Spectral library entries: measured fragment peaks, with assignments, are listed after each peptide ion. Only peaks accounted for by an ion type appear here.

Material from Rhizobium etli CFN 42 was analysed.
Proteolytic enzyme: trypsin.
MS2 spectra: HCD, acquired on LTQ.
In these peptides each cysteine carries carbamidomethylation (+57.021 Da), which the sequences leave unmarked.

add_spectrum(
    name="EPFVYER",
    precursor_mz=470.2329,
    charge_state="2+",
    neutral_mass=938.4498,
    x=[120.081, 136.076, 158.093, 175.120, 199.109, 209.093, 217.134, 219.150, 227.104, 245.129, 247.145, 265.119, 286.153, 287.136, 293.114, 304.163, 356.162, 405.712, 449.216, 450.199, 455.231, 467.227, 566.296, 696.339, 713.364, 810.418],
    RelativeIntensity=[489, 20, 12, 202, 30, 239, 26, 361, 11, 17, 34, 16, 13, 26, 27, 164, 29, 45, 17, 50, 27, 1000, 408, 13, 540, 16],
    ann=["imm F", "imm Y", "y1-NH3+", "y1+", "a2+", "b2-H2O+", "internal PF-CO", "internal FV-CO", "b2+", "internal PF", "internal FV", "internal YE-CO", "y2-H2O+", "y2-NH3+", "internal YE", "y2+", "b3-H2O+", "y6++", "y3-H2O+", "y3-NH3+", "b4-H2O+", "y3+", "y4+", "y5-NH3+", "y5+", "y6+"]
)
Reliability: very high

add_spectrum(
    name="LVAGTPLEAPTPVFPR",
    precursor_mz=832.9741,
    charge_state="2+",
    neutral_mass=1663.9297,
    x=[120.081, 159.077, 171.113, 175.119, 183.150, 185.165, 211.145, 212.104, 213.160, 228.135, 230.114, 255.146, 272.173, 284.198, 314.172, 329.182, 340.188, 341.220, 411.225, 414.272, 419.241, 424.257, 442.267, 521.310, 612.344, 615.363, 653.862, 682.374, 716.410, 717.893, 763.436, 781.445, 795.452, 796.441, 813.463, 823.969, 884.501, 1013.543, 1126.629, 1205.669, 1223.681, 1324.733, 1381.750, 1382.753, 1434.786, 1452.787],
    RelativeIntensity=[29, 12, 13, 31, 85, 164, 66, 26, 152, 14, 62, 12, 74, 36, 13, 26, 77, 22, 79, 70, 40, 60, 54, 13, 82, 75, 34, 25, 14, 14, 19, 13, 12, 12, 458, 22, 293, 229, 93, 14, 1000, 31, 70, 73, 21, 86],
    ann=["imm F", "internal GT", "internal VA", "y1+", "internal PL-CO", "a2+", "internal PL", "internal AGT-H2O", "b2+", "internal VAG", "internal AGT", "y2-NH3+", "y2+", "b3+", "internal LEA", "internal VAGT", "internal PLE", "b4+", "internal PLEA", "a5+", "y3+", "b5-H2O+", "b5+", "b6-H2O+", "y11++", "y5+", "y12-H2O++", "y13-H2O++", "y6+", "y14-H2O++", "b8-H2O+", "b8+", "y7-H2O+", "y7-NH3+", "y7+", "p-H2O++", "y8+", "y9+", "y10+", "y11-H2O+", "y11+", "y12+", "y13+", "y13+ M+1", "y14-H2O+", "y14+"]
)
Reliability: very high

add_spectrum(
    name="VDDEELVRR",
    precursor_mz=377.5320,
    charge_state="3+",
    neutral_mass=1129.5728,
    x=[112.087, 157.109, 158.093, 175.119, 187.108, 203.067, 215.104, 215.140, 217.082, 231.062, 231.098, 241.083, 243.135, 245.077, 259.093, 272.190, 314.194, 327.707, 331.220, 336.712, 342.094, 360.105, 374.120, 392.228, 401.234, 413.263, 430.290, 450.236, 458.747, 489.148, 498.304, 507.255, 507.751, 516.261, 526.347, 543.376, 655.390, 672.416, 784.435],
    RelativeIntensity=[56, 23, 36, 491, 145, 69, 51, 20, 61, 149, 23, 22, 18, 78, 40, 151, 105, 25, 21, 169, 20, 61, 42, 101, 642, 156, 39, 38, 619, 54, 20, 65, 89, 1000, 155, 34, 142, 27, 48],
    ann=["imm R-NH3", "y1-H2O+", "y1-NH3+", "y1+", "a2+", "internal DD-CO", "b2+", "internal EL-CO", "internal DE-CO", "internal DD", "internal EE-CO", "internal EE-H2O", "internal EL", "internal DE", "internal EE", "y4++", "y2-NH3+", "y5-H2O++", "y2+", "y5++", "internal DDE-H2O", "internal DDE", "internal DEE", "y6-H2O++", "y6++", "y3-NH3+", "y3+", "y7-NH3++", "y7++", "internal DDEE", "internal ELVR", "y8-H2O++", "y8-NH3++", "y8++", "y4-NH3+", "y4+", "y5-NH3+", "y5+", "y6-NH3+"]
)
Reliability: very high

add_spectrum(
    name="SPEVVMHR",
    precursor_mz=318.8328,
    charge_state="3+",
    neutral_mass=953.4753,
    x=[110.072, 112.087, 156.593, 157.098, 157.109, 158.093, 175.119, 185.093, 271.648, 289.823, 294.168, 295.152, 312.179, 314.135, 326.172, 368.176, 425.240, 443.219, 525.261, 542.288, 641.356, 770.400],
    RelativeIntensity=[384, 56, 49, 138, 46, 161, 1000, 55, 63, 66, 52, 107, 438, 65, 218, 29, 37, 512, 41, 463, 171, 127],
    ann=["imm H", "imm R-NH3", "y2++", "a2+", "y1-H2O+", "y1-NH3+", "y1+", "b2+", "y4++", "y7+++", "y2-H2O+", "y2-NH3+", "y2+", "b3+", "internal PEV", "internal VMH", "internal PEVV", "y3+", "y4-NH3+", "y4+", "y5+", "y6+"]
)
Reliability: very high

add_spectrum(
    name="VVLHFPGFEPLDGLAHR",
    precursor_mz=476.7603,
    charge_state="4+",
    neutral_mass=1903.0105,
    x=[110.072, 120.081, 155.082, 171.150, 175.119, 183.150, 192.112, 199.145, 209.104, 211.144, 223.156, 227.103, 248.654, 249.124, 251.151, 257.140, 277.119, 277.165, 285.136, 293.501, 302.151, 312.178, 326.171, 334.678, 350.220, 383.216, 391.221, 398.220, 421.292, 430.742, 431.194, 439.211, 439.747, 449.217, 449.288, 495.263, 496.304, 497.287, 513.775, 553.322, 568.363, 596.357, 646.333, 650.336, 654.840, 668.349, 728.372, 750.432, 763.424, 781.433, 869.505, 878.486, 897.501, 989.523, 1007.531, 1026.544],
    RelativeIntensity=[164, 573, 44, 401, 621, 298, 49, 122, 32, 129, 47, 52, 31, 69, 192, 40, 37, 95, 96, 111, 64, 154, 186, 88, 103, 372, 78, 222, 88, 50, 148, 41, 698, 37, 153, 120, 74, 122, 33, 550, 58, 326, 35, 34, 118, 1000, 64, 259, 34, 352, 46, 480, 195, 34, 38, 114],
    ann=["imm H", "imm F", "internal PG", "a2+", "y1+", "internal PL-CO", "y3++", "b2+", "internal AH", "internal PL", "internal LH-CO", "internal EP", "y4++", "internal FE-CO", "internal LH", "internal HF-CO", "internal FE", "y5++", "internal HF", "y8+++", "internal FPG", "y2+", "internal PLD", "y6++", "internal VLH", "y3+", "y7++", "internal LHF", "a4+", "y8-H2O++", "internal PGFE", "internal HFPG", "y8++", "internal FPGF", "b4+", "y9-H2O++", "y4+", "internal VLHF", "b9++", "y5+", "a5+", "b5+", "y12-NH3++", "y6-H2O+", "y12++", "y6+", "y13++", "b7+", "y7-H2O+", "y7+", "a8+", "y8+", "b8+", "y9-H2O+", "y9+", "b9+"]
)
Reliability: very high

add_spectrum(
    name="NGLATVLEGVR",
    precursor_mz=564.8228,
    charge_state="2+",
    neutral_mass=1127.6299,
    x=[143.118, 144.077, 157.134, 171.113, 172.072, 173.129, 175.119, 185.129, 185.165, 201.124, 213.160, 242.150, 257.160, 267.146, 268.130, 285.156, 300.155, 331.206, 356.193, 439.231, 460.252, 538.299, 573.337, 672.405, 773.453, 826.480, 844.490, 957.577, 1014.597],
    RelativeIntensity=[33, 66, 40, 30, 288, 23, 191, 54, 72, 27, 29, 22, 39, 47, 93, 499, 26, 87, 43, 27, 105, 31, 313, 215, 556, 88, 1000, 89, 34],
    ann=["internal GL-CO", "a2+", "internal LA-CO", "internal GL", "b2+", "internal TV-CO", "y1+", "internal LA", "internal VL-CO", "internal TV", "internal VL", "internal GLA", "a3+", "b3-H2O+", "b3-NH3+", "b3+", "internal LEG", "y3+", "b4+", "b5-H2O+", "y4+", "b6-H2O+", "y5+", "y6+", "y7+", "y8-H2O+", "y8+", "y9+", "y10+"]
)
Reliability: very high